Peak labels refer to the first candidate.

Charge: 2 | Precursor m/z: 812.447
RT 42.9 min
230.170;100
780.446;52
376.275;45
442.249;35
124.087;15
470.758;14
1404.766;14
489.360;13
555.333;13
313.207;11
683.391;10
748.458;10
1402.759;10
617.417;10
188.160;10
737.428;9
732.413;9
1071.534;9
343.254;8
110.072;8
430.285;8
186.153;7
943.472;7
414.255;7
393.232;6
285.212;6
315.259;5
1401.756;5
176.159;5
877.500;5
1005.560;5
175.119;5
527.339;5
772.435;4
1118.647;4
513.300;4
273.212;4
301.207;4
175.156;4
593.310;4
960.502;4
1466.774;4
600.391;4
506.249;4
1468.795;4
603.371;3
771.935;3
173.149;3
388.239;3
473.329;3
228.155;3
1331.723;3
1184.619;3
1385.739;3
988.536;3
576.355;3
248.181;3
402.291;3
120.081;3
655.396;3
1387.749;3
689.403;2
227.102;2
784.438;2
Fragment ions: whole tag 230.170 | y1 376.275 | b2-CH4SO 442.249 | y2 489.360 | b2 506.249 | b3-CH4SO 555.333 | y3-NH3 600.391 | y3 617.417 | b4-CH4SO 683.391 | y4 748.458 | precursor-CH4SO^2+ 780.446 | y5 877.500 | b6-CH4SO 943.472 | y6-NH3 988.536 | y6 1005.560 | b7-CH4SO 1071.534 | y7 1118.647 | b8-CH4SO 1184.619
Proposed sequence: (+229.16)-M(+15.99)ELQEMQLK(+229.16)
Confidence: 0.99
Modifications: a TMT 6/10/11-plex tag on the N-terminus, oxidation on M1 and a TMT 6/10/11-plex tag on K9 | Molecular formula: C64[13C]8H124N14[15N]2O21S2 | Organism: Mus musculus | Observed mass: 1622.879 Da | Order taken from the database: M1-E2

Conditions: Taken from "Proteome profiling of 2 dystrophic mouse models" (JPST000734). Biological source: Mus musculus. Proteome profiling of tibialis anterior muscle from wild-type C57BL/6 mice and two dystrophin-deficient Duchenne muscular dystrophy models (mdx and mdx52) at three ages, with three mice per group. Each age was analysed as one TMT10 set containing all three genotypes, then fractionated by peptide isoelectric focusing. Sample conditions: strain: C57BL/6 background; material: tibialis anterior muscle; health: mixed: healthy and Duchenne muscular dystrophy models; multiplexed genotypes: wild type, mdx, mdx52 (3 mice each); fraction: IEF fraction 52. Digestion of the proteins employed trypsin. Acquisition: HCD on Q Exactive.